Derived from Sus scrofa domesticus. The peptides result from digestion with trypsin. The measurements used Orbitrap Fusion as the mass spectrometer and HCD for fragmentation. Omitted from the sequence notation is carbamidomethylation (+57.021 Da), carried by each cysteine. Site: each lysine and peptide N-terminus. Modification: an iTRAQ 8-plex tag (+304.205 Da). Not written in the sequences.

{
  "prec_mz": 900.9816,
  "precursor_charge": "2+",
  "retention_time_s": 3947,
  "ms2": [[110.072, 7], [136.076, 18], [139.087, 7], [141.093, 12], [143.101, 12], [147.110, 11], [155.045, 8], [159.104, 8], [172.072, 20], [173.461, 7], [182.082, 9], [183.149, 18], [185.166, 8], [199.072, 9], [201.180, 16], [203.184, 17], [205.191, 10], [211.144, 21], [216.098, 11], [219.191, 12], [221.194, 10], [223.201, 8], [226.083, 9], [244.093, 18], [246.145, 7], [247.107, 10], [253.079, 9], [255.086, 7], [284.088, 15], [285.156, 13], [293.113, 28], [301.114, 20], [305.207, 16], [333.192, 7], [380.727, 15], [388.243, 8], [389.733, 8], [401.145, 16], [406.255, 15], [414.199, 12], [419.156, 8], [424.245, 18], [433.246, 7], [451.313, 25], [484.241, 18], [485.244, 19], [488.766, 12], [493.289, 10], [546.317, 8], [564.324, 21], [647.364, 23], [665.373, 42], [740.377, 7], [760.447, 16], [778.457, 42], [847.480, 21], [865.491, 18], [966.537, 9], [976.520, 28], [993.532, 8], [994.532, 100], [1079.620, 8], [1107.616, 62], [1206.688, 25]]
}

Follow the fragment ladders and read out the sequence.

At charge 2+, a precursor m/z of 900.9816 gives a neutral mass of 1799.949 Da.

For the b series, read from the N-terminus and start from a proton (1.007):
b1 406.255: +405.248 = T with the terminal +304.21
b2 493.289: +87.034 = S
b3 564.324: +71.035 = A
b4 665.373: +101.049 = T
b5 778.457: +113.084 = L/I
b6 865.491: +87.034 = S
b7 994.532: +129.041 = E
b8 1107.616: +113.084 = L/I
b9 1206.688: +99.072 = V
The gap from the last b ion to the whole peptide (MH+, less water) is 576.26, which corresponds to an open gap

Putting the steps together: TSATLSELV<gap 576.26>. This is not a full sequence. L is written for L/I.

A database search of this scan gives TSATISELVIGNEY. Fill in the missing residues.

- IGNEY: calculated 576.254, observed 576.26
Peptide mass: 1799.946 Da (calculated).

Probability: 99%
Ion assignments:
  994.532 b7
  1107.616 b8
  778.457 b5
  665.373 b4
  293.113 y2-H2O
  976.520 b7-H2O
  1206.688 b9
  647.364 b4-H2O
  564.324 b3
  847.480 b6-H2O
  301.114 int(GNE)
  172.072 int(GN)
  136.076 Imm-Y
  244.093 int(NE)
  865.491 b6
  760.447 b5-H2O
  406.255 b1
  285.156 int(IGN)
  414.199 int(IGNE)
  216.098 int(NE-CO)
  493.289 b2
  182.082 y1
  226.083 int(NE-H2O)
  966.537 a7
  546.317 b3-H2O
  1079.620 a8